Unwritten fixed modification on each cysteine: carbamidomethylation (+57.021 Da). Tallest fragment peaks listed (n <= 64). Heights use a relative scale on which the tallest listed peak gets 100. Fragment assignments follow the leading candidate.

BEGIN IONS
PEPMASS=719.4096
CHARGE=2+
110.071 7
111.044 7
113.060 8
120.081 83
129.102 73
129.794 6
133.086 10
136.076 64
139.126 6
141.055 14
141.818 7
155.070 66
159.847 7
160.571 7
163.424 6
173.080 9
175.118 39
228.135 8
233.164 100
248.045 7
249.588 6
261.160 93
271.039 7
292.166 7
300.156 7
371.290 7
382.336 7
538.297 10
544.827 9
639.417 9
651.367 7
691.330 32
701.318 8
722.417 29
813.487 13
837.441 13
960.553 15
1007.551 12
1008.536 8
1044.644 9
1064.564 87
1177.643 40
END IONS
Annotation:
| m/z | ion |
|---|---|
| 233.16 | a(2) |
| 261.16 | b(2) |
| 1064.56 | y(10) |
| 120.08 | immonium F |
| 136.08 | immonium Y |
| 1177.64 | y(11) |
| 175.12 | y(1) |
| 722.42 | y(6) |
| 837.44 | y(7) |
| 1007.55 | y(9) |
| 538.30 | y(4) |
| 228.14 | int LGG |
| 300.16 | int LDA |
Shortlist:
#1 LFLGGLDALYSLR, confident
Modifications: none
Elemental formula: C68H108N16O18
Monoisotopic mass: 1436.8028 Da
Mass error: +1.3 ppm
Share of listed intensity explained: 60%
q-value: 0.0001
Source protein: Semaphorin-3G (SEMA3G, Q9NS98)
Residues: 70-82
Neutral mass: 1436.805 Da

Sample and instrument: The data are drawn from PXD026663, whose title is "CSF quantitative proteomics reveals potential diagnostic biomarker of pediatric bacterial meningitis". Species of origin: Homo sapiens. Label-free proteomics of cerebrospinal fluid from children with bacterial meningitis, viral meningitis and non-infected hospital controls. The aim is to find proteins that distinguish bacterial meningitis from the other groups as diagnostic biomarkers. Experimental condition: material: cerebrospinal fluid. Digested with trypsin. Analysis was carried out on Q Exactive. Charge deconvolution was applied to those fragments whose charge was readable.